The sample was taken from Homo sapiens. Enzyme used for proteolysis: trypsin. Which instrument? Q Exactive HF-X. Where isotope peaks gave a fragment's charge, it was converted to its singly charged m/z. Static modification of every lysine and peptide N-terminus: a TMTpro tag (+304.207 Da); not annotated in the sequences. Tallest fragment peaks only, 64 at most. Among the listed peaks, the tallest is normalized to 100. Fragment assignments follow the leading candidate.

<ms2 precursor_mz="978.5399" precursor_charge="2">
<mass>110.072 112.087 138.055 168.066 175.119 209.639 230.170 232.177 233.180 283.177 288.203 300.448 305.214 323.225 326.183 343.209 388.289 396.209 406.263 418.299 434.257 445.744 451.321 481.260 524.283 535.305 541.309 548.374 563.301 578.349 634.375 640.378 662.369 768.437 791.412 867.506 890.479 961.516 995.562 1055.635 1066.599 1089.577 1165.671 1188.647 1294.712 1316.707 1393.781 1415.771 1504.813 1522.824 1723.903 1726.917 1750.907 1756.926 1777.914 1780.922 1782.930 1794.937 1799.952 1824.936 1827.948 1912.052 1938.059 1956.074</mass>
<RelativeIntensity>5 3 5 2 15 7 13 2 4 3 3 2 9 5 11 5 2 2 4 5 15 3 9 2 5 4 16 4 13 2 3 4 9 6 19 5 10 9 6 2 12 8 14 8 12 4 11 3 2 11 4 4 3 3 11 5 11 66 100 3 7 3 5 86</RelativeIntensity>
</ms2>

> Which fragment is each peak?
y1 = 175.119; y3 = 343.209; y5 = 541.309; y6 = 640.378; y7 = 768.437; y8 = 867.506; y9 = 995.562; y10 = 1066.599; y11 = 1165.671; y12 = 1294.712; y13 = 1393.781; y14 = 1522.824; b1 = 434.257; b2 = 563.301; b3 = 662.369; b4 = 791.412; b5 = 890.479; b6 = 961.516; b7 = 1089.577; b8 = 1188.647; b9 = 1316.707; b10 = 1415.771; y3-NH3 = 326.183; y5-NH3 = 524.283; y14-H2O = 1504.813; a1 = 406.263; a2 = 535.305; a3 = 634.375; p = 1956.074; immonium R-NH3 = 112.087; cleaved tag = 305.214

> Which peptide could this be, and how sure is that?
EEVEVAQVQVPTPAR - 0.99

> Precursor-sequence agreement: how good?
Expected m/z 978.5397; deviation +0.2 ppm.

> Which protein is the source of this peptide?
tRNA (guanine(27)-N(2))-dimethyltransferase (TRMT1L, Q7Z2T5), residues 15 to 29.